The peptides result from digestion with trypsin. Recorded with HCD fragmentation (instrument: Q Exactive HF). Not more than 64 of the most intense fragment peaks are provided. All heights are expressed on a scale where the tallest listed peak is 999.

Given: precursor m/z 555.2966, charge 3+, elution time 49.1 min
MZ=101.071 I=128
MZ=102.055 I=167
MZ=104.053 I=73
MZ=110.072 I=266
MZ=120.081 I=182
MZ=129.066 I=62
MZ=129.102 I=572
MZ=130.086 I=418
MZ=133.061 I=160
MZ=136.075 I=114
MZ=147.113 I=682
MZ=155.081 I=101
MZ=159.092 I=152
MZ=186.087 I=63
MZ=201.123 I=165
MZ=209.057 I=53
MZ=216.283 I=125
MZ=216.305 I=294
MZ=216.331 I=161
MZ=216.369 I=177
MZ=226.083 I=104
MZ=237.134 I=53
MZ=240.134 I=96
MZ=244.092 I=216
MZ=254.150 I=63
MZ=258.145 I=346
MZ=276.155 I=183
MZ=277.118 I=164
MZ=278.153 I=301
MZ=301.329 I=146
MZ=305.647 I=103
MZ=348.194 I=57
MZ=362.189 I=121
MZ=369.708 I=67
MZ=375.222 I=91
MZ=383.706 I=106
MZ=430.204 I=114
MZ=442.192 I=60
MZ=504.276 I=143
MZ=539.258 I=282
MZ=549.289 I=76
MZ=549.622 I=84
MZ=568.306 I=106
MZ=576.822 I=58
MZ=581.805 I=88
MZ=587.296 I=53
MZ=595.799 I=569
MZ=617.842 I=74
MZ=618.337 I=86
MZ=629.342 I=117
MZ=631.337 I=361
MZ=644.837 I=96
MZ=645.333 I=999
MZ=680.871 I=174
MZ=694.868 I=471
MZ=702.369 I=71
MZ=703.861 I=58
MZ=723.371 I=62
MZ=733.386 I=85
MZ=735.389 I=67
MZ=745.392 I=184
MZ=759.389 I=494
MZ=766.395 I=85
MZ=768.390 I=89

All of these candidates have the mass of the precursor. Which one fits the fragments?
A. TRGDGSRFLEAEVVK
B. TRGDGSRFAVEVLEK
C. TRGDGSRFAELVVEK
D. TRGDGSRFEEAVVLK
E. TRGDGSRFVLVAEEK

The answer is C. Matched fragment ions of the b and y series: 6 for A, 7 for B, 11 for C, 5 for D and 7 for E.

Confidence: secure
Peak annotations: immonium E (102.055), immonium F (120.081), y1-H2O (129.102), y1-NH3 (130.086), y1 (147.113), y2-H2O (258.145), y2 (276.155), y3 (375.222), b4 (430.204), b10²⁺ (539.258), precursor-H2O³⁺ (549.289), precursor-NH3³⁺ (549.622), b11²⁺ (595.799), y11²⁺ (617.842), b12²⁺ (645.333), b13²⁺ (694.868), y13²⁺ (703.861), b14²⁺ (759.389)